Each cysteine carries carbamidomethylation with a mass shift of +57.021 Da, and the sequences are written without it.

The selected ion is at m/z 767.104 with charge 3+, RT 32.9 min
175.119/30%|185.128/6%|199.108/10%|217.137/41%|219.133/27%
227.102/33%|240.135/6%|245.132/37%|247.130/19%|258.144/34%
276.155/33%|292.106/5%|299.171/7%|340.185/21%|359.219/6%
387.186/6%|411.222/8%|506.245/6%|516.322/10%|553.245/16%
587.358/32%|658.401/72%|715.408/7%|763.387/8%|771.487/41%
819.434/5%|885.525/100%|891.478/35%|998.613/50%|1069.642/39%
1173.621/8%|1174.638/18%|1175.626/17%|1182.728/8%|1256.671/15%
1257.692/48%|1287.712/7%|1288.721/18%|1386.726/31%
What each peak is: {"175.119": "y1", "516.322": "y4", "587.358": "y5", "658.401": "y6", "771.487": "y7", "885.525": "y8", "998.613": "y9", "1069.642": "y10", "1182.728": "y11", "553.245": "b5", "763.387": "b7", "891.478": "b8", "292.106": "b3-H2O", "185.128": "int IA", "199.108": "int PE-CO", "227.102": "int PE", "299.171": "int AIN", "340.185": "int PEI", "411.222": "int PEIA"}
Best hit: GDHSRPLKPEIAINLAAVNKR
Confidence: firm
Modified residues: none
Theoretical neutral mass: 2298.2920 Da
Matched intensity: 58%
Neutral mass: 2298.290 Da
Stretches of unproven order: G1-R5, P6-L7, P9-E10, V18-K20

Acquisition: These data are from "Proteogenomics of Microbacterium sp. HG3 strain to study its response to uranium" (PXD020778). The sample was taken from Microbacterium sp. Conditions of this sample: strain: HG3. Enzyme: trypsin. The measurements were made on Q Exactive HF.